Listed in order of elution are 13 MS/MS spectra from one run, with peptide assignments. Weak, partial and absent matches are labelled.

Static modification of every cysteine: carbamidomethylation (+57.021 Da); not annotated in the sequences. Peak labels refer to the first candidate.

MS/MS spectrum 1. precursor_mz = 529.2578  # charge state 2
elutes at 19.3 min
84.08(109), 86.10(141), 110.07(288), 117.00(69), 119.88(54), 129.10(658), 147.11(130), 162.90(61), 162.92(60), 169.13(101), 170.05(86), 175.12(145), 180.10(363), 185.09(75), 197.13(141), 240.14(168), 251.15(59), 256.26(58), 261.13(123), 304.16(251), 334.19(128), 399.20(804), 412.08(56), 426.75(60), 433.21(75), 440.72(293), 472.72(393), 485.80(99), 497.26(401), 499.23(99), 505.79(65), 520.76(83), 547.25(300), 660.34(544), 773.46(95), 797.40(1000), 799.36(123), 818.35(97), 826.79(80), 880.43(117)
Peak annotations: imm(L/I) at 86.10, imm(H) at 110.07, y1 at 175.12, b2-CH4SO at 197.13, int. HL at 251.15, b2 at 261.13, y2 at 304.16, b3-CH4SO at 334.19, y6++ at 399.20, y3 at 433.21, y7-CH4SO++ at 440.72, y7++ at 472.72, precursor-CH4SO++ at 497.26, y4 at 547.25, y5 at 660.34, y6 at 797.40, y7-CH4SO at 880.43
Putative peptide: IM(+15.99)HLNEER
ID confidence: confident
Monoisotopic mass: 1056.5022 Da

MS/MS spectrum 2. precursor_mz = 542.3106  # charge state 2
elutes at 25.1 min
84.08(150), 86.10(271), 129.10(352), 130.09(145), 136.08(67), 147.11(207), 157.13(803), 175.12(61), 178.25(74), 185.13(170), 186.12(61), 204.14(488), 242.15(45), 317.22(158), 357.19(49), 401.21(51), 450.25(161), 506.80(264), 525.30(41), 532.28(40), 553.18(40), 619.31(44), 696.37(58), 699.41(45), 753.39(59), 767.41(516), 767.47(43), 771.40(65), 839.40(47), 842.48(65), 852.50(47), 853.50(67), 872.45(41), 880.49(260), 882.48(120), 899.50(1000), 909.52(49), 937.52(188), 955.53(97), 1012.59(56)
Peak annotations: imm(K-NH3) at 84.08, imm(L/I) at 86.10, y1-H2O at 129.10, y1-NH3 at 130.09, y1 at 147.11, a2 at 157.13, b2 at 185.13, y2-H2O at 186.12, y2 at 204.14, b3 at 242.15, y3 at 317.22, int. GE(+14.02)R at 357.19, y8++ at 450.25, y9++ at 506.80, y5-H2O at 525.30, y6 at 699.41, b7 at 767.41, y7 at 842.48, a8 at 852.50, b8 at 880.49, y8 at 899.50, a9 at 909.52, b9 at 937.52, y9 at 1012.59
Putative peptide: ALGE(+14.02)RPEIGK
ID confidence: fairly confident
Alternatives: ALGERPE(+14.02)IGK (doubtful)
Same sequence; the site is what is uncertain.
Monoisotopic mass: 1082.6084 Da

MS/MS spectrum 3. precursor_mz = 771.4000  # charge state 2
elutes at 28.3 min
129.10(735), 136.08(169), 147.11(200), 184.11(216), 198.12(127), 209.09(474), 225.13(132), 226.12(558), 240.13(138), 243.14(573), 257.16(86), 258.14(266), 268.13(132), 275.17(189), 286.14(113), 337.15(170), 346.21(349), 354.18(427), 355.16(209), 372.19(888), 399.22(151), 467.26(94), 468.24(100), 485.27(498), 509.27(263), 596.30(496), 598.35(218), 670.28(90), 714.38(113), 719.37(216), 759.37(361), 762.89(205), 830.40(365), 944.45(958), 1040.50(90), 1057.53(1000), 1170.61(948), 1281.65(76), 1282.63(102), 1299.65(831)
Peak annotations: none
Putative peptide: unknown

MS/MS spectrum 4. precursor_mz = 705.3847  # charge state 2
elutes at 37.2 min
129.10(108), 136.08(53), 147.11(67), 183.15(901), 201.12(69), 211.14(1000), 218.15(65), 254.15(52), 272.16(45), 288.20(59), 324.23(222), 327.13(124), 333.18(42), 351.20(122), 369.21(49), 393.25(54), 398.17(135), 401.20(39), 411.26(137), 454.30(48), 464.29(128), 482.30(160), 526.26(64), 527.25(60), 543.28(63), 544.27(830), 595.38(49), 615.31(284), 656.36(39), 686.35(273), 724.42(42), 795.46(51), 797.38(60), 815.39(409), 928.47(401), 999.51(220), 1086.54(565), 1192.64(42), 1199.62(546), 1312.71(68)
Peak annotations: y1-H2O at 129.10, y1 at 147.11, a2 at 183.15, y2-NH3 at 201.12, b2 at 211.14, y2 at 218.15, int. ISA-H2O at 254.15, int. ISA at 272.16, b3 at 324.23, int. PND at 327.13, y3 at 333.18, b4-H2O at 393.25, int. APND at 398.17, int. SAIE at 401.20, b4 at 411.26, a5 at 454.30, b5-H2O at 464.29, b5 at 482.30, y5-H2O at 526.26, y5-NH3 at 527.25, y5 at 544.27, b6 at 595.38, y6 at 615.31, y7 at 686.35, b7 at 724.42, b8 at 795.46, y8-H2O at 797.38, y8 at 815.39, y9 at 928.47, y10 at 999.51, y11 at 1086.54, y12 at 1199.62, y13 at 1312.71
Putative peptide: PIISAIEAAPNDAK
ID confidence: confident
Monoisotopic mass: 1408.7562 Da

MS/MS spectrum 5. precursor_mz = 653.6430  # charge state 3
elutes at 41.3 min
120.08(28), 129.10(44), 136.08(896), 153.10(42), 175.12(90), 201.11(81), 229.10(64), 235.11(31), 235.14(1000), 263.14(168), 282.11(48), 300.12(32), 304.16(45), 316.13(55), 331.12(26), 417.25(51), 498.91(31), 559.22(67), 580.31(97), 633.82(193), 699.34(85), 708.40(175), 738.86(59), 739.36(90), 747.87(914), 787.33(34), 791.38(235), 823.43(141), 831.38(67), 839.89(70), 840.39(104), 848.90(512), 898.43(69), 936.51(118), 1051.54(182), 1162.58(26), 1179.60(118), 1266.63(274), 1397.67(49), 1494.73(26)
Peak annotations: imm(Y) at 136.08, y1 at 175.12, int. PM-CO at 201.11, int. PM at 229.10, a2 at 235.14, b2 at 263.14, int. N(+0.98)SP-H2O at 282.11, int. N(+0.98)SP at 300.12, y2 at 304.16, int. SPM at 316.13, int. SQD at 331.12, y3 at 417.25, int. PMSQD at 559.22, y4 at 580.31, y10++ at 633.82, y11++ at 699.34, y5 at 708.40, y12-H2O++ at 738.86, y12-NH3++ at 739.36, y12++ at 747.87, y13++ at 791.38, y6 at 823.43, y14-H2O++ at 839.89, y14-NH3++ at 840.39, y14++ at 848.90, y15++ at 898.43, y7 at 936.51, y8 at 1051.54, y9-NH3 at 1162.58, y9 at 1179.60, y10 at 1266.63, y11 at 1397.67, y12 at 1494.73
Putative peptide: YVN(+0.98)SPMSQDIDKYIER
ID confidence: confident
Monoisotopic mass: 1957.9091 Da

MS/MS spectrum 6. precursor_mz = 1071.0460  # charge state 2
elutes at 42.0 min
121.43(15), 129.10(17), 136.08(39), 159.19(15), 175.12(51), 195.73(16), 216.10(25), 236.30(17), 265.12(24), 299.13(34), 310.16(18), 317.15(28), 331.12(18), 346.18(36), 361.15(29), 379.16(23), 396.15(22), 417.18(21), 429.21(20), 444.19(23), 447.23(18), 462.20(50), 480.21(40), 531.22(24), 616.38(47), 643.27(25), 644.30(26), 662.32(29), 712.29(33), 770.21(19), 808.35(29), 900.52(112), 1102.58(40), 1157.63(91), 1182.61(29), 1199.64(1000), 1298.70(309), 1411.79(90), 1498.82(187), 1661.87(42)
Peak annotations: imm(Y) at 136.08, y1 at 175.12, int. TN at 216.10, b2 at 265.12, int. TNT-H2O at 299.13, int. TNT at 317.15, b3-H2O at 361.15, b3 at 379.16, b4-H2O at 462.20, b4 at 480.21, y5 at 616.38, b5 at 643.27, b6-H2O at 712.29, y8 at 900.52, y10 at 1102.58, y11-NH3 at 1182.61, y11 at 1199.64, y12 at 1298.70, y13 at 1411.79, y14 at 1498.82, y15 at 1661.87
Putative peptide: YTNTYSIVPSDNAVATVK(+42.01)R
ID confidence: fairly confident
Monoisotopic mass: 2140.0800 Da | Protein's organism: Prevotella intermedia

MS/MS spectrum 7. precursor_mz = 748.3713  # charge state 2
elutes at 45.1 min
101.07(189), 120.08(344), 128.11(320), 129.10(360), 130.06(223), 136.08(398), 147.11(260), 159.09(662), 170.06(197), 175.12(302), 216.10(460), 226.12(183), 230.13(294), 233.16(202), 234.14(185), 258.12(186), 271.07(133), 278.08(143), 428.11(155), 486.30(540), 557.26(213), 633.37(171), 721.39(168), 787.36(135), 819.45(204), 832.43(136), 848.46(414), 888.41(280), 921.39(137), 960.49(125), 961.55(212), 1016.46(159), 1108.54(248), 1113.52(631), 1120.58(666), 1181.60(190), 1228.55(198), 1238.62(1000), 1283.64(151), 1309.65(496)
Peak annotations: imm(F) at 120.08, imm(W) at 159.09, y1 at 175.12, int. TN at 216.10, a2 at 230.13, b2 at 258.12, int. GGM(+31.99) at 278.08, y4 at 486.30, y5 at 633.37, y7 at 848.46, y8 at 961.55, y10 at 1181.60, y11 at 1238.62, y12 at 1309.65
Putative peptide: WAGGM(+31.99)LTNFPTIR
ID confidence: fairly confident
Monoisotopic mass: 1494.7289 Da | Protein's organism: Prevotella intermedia

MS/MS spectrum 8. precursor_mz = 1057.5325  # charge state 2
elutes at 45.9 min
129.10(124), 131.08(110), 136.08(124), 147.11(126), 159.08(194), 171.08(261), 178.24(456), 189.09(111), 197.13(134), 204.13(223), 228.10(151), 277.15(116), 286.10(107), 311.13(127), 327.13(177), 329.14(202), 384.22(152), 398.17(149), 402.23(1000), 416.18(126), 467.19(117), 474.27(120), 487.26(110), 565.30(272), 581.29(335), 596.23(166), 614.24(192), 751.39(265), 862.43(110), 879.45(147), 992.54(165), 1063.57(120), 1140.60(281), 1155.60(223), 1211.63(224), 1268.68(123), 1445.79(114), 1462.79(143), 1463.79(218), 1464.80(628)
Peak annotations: none
Putative peptide: no reliable match

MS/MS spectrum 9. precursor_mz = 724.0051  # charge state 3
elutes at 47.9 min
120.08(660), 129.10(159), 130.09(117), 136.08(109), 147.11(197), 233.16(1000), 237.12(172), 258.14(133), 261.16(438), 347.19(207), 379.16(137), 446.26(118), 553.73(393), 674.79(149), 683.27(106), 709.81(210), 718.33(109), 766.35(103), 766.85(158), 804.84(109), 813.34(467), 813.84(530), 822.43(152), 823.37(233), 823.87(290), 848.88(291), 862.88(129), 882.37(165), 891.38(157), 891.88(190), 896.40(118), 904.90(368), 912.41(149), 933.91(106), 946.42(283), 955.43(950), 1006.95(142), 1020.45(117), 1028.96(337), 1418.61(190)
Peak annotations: imm(F) at 120.08, y1-H2O at 129.10, y1-NH3 at 130.09, imm(Y) at 136.08, y1 at 147.11, a2 at 233.16, y2-H2O at 258.14, b2 at 261.16, y3 at 347.19, int. TYN at 379.16, y4 at 446.26, y13++ at 709.81, precursor-NH3+++ at 718.33, y14++ at 766.35, y14++ iso1 at 766.85, y7 at 822.43, y15++ at 823.37, y15++ iso1 at 823.87, y16-NH3++ at 896.40, y16++ at 904.90, y17-H2O++ at 946.42, y17++ at 955.43, y18-NH3++ at 1020.45, y18++ at 1028.96, y13 at 1418.61
Putative peptide: LFTYNISGGDIEYNVVAEK + a calcium ion in place of two protons (+37.947 Da) (site open)
ID confidence: fairly confident

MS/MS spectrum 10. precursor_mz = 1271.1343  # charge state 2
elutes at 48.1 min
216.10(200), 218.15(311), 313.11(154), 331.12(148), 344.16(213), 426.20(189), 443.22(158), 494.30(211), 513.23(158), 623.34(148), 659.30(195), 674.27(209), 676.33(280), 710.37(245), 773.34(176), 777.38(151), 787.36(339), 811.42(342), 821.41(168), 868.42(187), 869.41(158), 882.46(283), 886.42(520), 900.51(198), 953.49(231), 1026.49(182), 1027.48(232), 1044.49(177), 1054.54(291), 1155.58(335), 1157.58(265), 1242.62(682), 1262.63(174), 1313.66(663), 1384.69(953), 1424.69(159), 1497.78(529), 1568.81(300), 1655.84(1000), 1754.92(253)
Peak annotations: int. SQ at 216.10, y2 at 218.15, int. N(+0.98)SQ-H2O at 313.11, int. N(+0.98)SQ at 331.12, int. QSQ at 344.16, b4-H2O at 426.20, int. SQQV at 443.22, y4 at 494.30, b5-H2O at 513.23, y5 at 623.34, b6 at 659.30, y6 at 710.37, b7 at 787.36, y7 at 811.42, b8-H2O at 868.42, b8-NH3 at 869.41, y8 at 882.46, b8 at 886.42, y9 at 953.49, b10-H2O at 1026.49, b10 at 1044.49, y10 at 1054.54, y11 at 1155.58, b11 at 1157.58, y12 at 1242.62, precursor-NH3++ at 1262.63, y13 at 1313.66, y14 at 1384.69, y15 at 1497.78, y16 at 1568.81, y17 at 1655.84, y18 at 1754.92
Putative peptide: LN(+0.98)SQSQQVSALAASTTAATSEYIAK
ID confidence: leaning
Alternatives: LNSQ(+0.98)SQQVSALAASTTAATSEYIAK (doubtful); LNSQSQ(+0.98)QVSALAASTTAATSEYIAK (doubtful)
Same sequence; the site is what is uncertain.

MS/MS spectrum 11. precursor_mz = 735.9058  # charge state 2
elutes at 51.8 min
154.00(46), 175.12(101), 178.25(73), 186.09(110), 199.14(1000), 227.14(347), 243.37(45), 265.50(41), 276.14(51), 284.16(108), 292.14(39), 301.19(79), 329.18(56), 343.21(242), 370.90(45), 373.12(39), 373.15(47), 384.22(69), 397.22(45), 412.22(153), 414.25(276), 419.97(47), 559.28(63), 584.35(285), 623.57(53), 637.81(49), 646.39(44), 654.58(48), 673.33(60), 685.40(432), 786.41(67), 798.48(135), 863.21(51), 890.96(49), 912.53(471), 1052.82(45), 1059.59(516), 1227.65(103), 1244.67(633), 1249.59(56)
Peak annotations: y1 at 175.12, int. GQ at 186.09, a2 at 199.14, b2 at 227.14, int. QF at 276.14, b3 at 284.16, y3 at 343.21, a4 at 384.22, y4-NH3 at 397.22, b4 at 412.22, y4 at 414.25, b5 at 559.28, y6 at 584.35, b6 at 673.33, y7 at 685.40, b7 at 786.41, y8 at 798.48, y9 at 912.53, y10 at 1059.59, y12-NH3 at 1227.65, y12 at 1244.67
Putative peptide: (+26.02)-SIGQFNLTGIAPAR
ID confidence: leaning

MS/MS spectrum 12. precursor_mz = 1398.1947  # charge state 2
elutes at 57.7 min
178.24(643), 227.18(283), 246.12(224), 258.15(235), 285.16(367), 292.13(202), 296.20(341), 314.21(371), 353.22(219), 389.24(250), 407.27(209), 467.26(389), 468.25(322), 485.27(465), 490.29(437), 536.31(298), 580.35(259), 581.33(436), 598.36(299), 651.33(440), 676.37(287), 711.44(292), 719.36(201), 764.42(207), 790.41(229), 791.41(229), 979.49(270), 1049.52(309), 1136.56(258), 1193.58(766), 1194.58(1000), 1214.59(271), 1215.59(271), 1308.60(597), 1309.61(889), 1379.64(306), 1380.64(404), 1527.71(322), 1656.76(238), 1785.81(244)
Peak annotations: b2 at 227.18, y2-H2O at 258.15, int. GNL at 285.16, b3-H2O at 296.20, b3 at 314.21, y3 at 389.24, y4 at 490.29, y5 at 676.37, y6 at 790.41, y6 iso1 at 791.41, y9 at 1049.52, y10 at 1136.56, y11 at 1193.58, y11 iso1 at 1194.58
Putative peptide: ILSSGNLVE(+14.02)AE(+14.02)EFANGSASTNWTLEK
ID confidence: doubtful
Alternatives: ILSSGNLVEAE(+14.02)E(+14.02)FANGSASTNWTLEK (doubtful); ILSSGNLVE(+14.02)AEE(+14.02)FANGSASTNWTLEK (doubtful)
Same sequence; the site is what is uncertain.

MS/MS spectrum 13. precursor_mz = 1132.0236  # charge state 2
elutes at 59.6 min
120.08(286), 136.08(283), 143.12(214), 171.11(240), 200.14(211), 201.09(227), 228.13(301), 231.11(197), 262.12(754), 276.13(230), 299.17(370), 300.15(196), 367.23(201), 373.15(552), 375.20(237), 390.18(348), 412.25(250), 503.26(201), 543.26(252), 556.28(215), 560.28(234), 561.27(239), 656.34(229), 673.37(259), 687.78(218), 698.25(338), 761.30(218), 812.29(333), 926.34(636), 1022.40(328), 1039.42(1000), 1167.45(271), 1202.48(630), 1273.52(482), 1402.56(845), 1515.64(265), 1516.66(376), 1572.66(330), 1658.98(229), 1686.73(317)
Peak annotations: imm(F) at 120.08, imm(Y) at 136.08, y2-H2O at 171.11, int. NL-CO at 200.14, int. AE at 201.09, int. NL at 228.13, int. FN at 262.12, int. QF at 276.13, int. GLQ at 299.17, int. ELG at 300.15, int. FNL at 375.20, int. QFN at 390.18, int. LGLQ at 412.25, int. LQFN at 503.26, y5-NH3 at 561.27, b6 at 698.25, b7 at 812.29, b8 at 926.34, b9 at 1039.42, b10 at 1202.48, b11 at 1273.52, b12 at 1402.56, b13 at 1515.64, b14 at 1572.66
Putative peptide: GWDSHDNNLYAELGLQFNLG
ID confidence: fairly confident
Monoisotopic mass: 2262.0342 Da

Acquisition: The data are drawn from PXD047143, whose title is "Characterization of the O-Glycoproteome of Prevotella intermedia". Sample from Prevotella intermedia ATCC 25611 = DSM 20706. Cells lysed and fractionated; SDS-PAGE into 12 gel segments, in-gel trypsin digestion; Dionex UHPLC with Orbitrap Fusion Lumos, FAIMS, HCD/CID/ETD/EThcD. Sample conditions: strain: ATCC 25611. Proteins were digested with trypsin. Recorded on Orbitrap Fusion Lumos.